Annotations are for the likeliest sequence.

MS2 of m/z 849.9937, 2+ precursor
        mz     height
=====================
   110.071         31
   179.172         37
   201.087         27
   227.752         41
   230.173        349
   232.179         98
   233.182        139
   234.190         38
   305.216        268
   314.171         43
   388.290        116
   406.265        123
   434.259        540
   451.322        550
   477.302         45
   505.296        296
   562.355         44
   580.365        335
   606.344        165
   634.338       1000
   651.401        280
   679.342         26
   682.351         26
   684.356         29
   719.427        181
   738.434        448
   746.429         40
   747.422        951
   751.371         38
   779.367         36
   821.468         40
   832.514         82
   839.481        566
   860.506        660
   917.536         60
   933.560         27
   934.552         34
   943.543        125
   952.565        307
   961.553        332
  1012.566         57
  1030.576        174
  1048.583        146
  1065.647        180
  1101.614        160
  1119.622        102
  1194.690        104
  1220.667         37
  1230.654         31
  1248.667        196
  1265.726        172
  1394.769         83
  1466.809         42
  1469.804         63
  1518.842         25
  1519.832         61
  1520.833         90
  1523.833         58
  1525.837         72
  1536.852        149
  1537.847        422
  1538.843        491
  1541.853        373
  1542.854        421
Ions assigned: 201.087 is internal AE, 305.216 is tag ion, 314.171 is internal AEL, 406.265 is a1, 434.259 is b1, 451.322 is y1, 477.302 is a2, 505.296 is b2, 562.355 is y2-H2O, 580.365 is y2, 606.344 is a3, 634.338 is b3, 651.401 is y3, 719.427 is a4, 738.434 is y4, 747.422 is b4, 821.468 is y5-H2O, 832.514 is a5, 839.481 is y5, 860.506 is b5, 933.560 is a6, 934.552 is y6-H2O, 943.543 is b6-H2O, 952.565 is y6, 961.553 is b6, 1030.576 is b7-H2O, 1048.583 is b7, 1065.647 is y7, 1101.614 is b8-H2O, 1119.622 is b8, 1194.690 is y8, 1220.667 is a9, 1230.654 is b9-H2O, 1248.667 is b9, 1265.726 is y9
Match: (tmtpro)-EAELLTSAEK(tmtpro)
Probability: 0.99
Chemical formula: C62[13C]14H129N13[15N]4O25
Monoisotopic mass: 1697.9697 Da
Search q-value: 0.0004
Protein match: Mitotic checkpoint serine/threonine-protein kinase BUB1 beta (BUB1B, O60566)
Taxon: Homo sapiens
Neutral mass: 1697.973 Da

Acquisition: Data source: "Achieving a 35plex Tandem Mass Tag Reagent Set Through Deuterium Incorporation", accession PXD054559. Source organism: Homo sapiens. The sample: material: cells. Protease for the digest: trypsin. Note that fragmentation was by HCD.